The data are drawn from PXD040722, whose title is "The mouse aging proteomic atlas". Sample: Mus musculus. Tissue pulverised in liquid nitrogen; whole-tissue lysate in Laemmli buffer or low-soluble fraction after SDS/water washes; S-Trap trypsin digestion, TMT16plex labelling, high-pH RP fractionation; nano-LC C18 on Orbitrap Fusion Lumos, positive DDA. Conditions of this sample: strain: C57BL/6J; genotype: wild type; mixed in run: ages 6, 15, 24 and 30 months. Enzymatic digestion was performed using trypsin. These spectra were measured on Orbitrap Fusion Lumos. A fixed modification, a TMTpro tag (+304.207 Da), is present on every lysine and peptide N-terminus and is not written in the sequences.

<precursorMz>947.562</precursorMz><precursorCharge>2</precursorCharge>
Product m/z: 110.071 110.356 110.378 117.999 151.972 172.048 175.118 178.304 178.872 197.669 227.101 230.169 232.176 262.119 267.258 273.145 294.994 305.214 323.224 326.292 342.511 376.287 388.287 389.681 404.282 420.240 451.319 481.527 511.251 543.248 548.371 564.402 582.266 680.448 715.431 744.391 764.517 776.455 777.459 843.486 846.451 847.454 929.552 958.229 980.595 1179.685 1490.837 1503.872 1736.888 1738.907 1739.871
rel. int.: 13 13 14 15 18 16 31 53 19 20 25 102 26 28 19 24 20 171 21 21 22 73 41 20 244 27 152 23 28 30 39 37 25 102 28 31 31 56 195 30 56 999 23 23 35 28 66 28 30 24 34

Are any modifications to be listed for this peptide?
No, nothing to report.

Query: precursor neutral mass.
1893.109 Da. Working: subtract the proton mass 1.00728 from the m/z, then multiply by 2.

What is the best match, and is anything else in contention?
  VPVDQASESLLK 99%

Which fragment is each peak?
404.282 is b1+; 305.214 is tag ion; 451.319 is y1+; 376.287 is a1+; 1490.837 is y11+; 564.402 is y2+; 980.595 is y6+; 764.517 is y4+; 843.486 is b5+; 715.431 is b4+; 1179.685 is y8+; 511.251 is internal PVDQA